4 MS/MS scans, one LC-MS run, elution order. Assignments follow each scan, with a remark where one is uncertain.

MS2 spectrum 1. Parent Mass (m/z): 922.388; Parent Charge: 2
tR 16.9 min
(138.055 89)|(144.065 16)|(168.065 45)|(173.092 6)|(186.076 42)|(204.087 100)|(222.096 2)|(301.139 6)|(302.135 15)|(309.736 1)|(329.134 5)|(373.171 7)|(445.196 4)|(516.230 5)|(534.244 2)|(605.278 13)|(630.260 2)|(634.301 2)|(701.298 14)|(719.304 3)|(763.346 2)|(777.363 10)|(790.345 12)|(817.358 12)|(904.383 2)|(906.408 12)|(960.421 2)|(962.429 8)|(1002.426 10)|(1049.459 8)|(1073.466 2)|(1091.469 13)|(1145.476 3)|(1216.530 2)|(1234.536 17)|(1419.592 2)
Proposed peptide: unknown
Precursor neutral mass: 1842.761 Da

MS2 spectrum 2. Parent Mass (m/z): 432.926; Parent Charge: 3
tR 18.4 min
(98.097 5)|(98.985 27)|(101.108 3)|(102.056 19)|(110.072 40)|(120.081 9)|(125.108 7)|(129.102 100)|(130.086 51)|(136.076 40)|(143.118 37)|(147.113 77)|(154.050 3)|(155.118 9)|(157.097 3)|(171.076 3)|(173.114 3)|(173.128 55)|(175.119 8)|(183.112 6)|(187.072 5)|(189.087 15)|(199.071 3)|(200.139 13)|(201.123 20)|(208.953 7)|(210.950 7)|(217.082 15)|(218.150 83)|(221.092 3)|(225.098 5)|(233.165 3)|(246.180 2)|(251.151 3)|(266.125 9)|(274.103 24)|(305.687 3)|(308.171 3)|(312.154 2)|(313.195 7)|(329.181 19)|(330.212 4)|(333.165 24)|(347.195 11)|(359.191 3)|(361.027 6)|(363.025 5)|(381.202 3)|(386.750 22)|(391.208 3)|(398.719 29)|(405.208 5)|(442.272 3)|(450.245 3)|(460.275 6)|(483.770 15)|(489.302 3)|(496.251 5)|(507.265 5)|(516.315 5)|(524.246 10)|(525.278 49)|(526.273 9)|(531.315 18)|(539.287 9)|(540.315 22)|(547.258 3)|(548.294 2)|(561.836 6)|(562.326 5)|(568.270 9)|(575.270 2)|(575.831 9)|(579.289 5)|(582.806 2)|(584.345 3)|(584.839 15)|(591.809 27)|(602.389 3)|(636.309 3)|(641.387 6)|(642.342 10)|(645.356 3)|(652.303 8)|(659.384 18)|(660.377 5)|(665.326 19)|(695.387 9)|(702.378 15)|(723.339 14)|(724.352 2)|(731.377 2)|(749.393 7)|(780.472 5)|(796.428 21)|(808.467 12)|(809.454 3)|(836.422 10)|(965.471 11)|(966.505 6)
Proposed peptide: unidentified
Precursor neutral mass: 1295.756 Da
Several fragments fit a peptide of similar m/z: LSEGLHQAIEAK (3+), giving y1 147.113, b2 201.123, y2 218.150, y3 347.195, y4 460.275, y5 531.315, y7 796.428, b8 836.422

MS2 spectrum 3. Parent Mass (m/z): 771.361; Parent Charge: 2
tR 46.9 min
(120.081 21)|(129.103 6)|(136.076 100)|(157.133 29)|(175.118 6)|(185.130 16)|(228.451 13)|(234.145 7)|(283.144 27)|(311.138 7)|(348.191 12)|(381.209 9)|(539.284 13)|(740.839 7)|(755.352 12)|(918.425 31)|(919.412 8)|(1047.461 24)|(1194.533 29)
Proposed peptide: unidentified
Precursor neutral mass: 1540.707 Da

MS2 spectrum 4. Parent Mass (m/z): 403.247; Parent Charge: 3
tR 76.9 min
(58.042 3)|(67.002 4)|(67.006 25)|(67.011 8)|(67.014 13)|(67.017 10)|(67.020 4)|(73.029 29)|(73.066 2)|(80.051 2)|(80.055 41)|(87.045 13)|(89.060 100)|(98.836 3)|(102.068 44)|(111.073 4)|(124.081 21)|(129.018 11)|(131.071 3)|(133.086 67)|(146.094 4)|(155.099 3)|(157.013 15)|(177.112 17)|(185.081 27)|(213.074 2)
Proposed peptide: unassigned
Precursor neutral mass: 1206.719 Da

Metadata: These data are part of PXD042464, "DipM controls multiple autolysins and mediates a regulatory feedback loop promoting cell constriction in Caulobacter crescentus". Biological source: Caulobacter vibrioides. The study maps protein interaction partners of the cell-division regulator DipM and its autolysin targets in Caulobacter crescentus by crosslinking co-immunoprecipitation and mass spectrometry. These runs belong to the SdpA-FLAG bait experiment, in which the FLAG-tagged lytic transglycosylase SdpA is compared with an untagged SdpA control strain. Recorded for this sample: strain: NA1000 derivative; material: cells; extract: anti-FLAG co-immunoprecipitation after formaldehyde crosslinking. Enzymatic digestion was performed using trypsin. Instrument and fragmentation method: Q Exactive Plus, HCD.